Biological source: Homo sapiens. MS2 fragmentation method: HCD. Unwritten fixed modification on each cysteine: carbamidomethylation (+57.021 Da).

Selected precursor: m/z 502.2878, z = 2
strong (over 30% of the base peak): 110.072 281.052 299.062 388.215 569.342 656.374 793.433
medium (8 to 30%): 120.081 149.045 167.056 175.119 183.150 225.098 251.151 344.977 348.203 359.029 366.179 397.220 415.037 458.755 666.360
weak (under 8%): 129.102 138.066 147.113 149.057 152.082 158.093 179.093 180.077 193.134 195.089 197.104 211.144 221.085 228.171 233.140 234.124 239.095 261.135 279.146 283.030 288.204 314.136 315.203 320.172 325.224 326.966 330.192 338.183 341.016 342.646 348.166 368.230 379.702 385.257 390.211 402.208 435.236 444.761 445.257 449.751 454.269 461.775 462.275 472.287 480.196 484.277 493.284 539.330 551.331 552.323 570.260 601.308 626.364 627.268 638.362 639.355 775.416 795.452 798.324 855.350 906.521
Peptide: PLHSPSPIR
Match confidence: 0.99
Competing matches: nothing close
Mods: none | Formula: C45H74N14O12 | Intensity explained: 55% | Cleavages seen: 8 of 8 | Measured neutral mass: 1002.561 Da | Stretches of unproven order: none
Fragment matches: 569.342 y5 | 656.374 y6 | 388.215 y7-H2O(2+) | 110.072 Imm-H | 793.433 y7 | 225.098 int. HS | 397.220 y7(2+) | 183.150 a2 | 175.119 y1 | 348.203 b3 | 251.151 int. LH | 493.284 precursor-H2O(2+) | 638.362 y6-H2O | 775.416 y7-H2O | 368.230 y3-NH3 | 551.331 y5-H2O | 211.144 b2 | 385.257 y3 | 435.236 b4 | 444.761 y8-H2O(2+) | 330.192 b3-H2O | 193.134 b2-H2O | 288.204 y2 | 906.521 y8 | 472.287 y4 | 197.104 int. HS-CO | 320.172 int. LHS-H2O | 338.183 int. LHS | 601.308 b6-H2O | 158.093 y1-NH3